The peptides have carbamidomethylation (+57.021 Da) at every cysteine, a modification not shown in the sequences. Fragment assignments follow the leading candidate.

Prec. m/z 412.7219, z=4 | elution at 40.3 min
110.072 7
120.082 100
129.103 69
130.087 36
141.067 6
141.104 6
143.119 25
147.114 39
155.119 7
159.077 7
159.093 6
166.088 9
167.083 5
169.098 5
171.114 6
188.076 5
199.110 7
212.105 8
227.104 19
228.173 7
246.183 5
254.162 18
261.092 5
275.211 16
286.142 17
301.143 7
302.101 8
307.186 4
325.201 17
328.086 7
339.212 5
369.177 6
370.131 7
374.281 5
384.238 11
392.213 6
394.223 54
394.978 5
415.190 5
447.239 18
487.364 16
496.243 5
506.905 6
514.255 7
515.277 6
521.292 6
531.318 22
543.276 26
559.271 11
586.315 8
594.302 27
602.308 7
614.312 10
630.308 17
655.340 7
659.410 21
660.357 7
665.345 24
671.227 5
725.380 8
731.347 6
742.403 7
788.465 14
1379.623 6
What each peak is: y1 +K 147.114 | y2 +K 275.211 | y3 +V 374.281 | y4 +L 487.364 | y6 +GD 659.410 | y7 +E 788.465 | b2 +RP 254.162 | b3 +A 325.201 | b5 +SM 543.276 | b6 +A 614.312 | y1-H2O 129.103 | y1-NH3 130.087 | b3-H2O 307.186 | b4-H2O 394.223 | a5 515.277 | a6 586.315 | int GDL 286.142 | int EGD 302.101
Likeliest peptide: RPASMAVM[Oxidation]EGDLVKK
How sure: possible
Lower-ranked matches: RPASM[Oxidation]AVMEGDLVKK (possible)
Organism: Homo sapiens

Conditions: Sample origin: Homo sapiens. Protease used: trypsin. The data were collected using HCD fragmentation.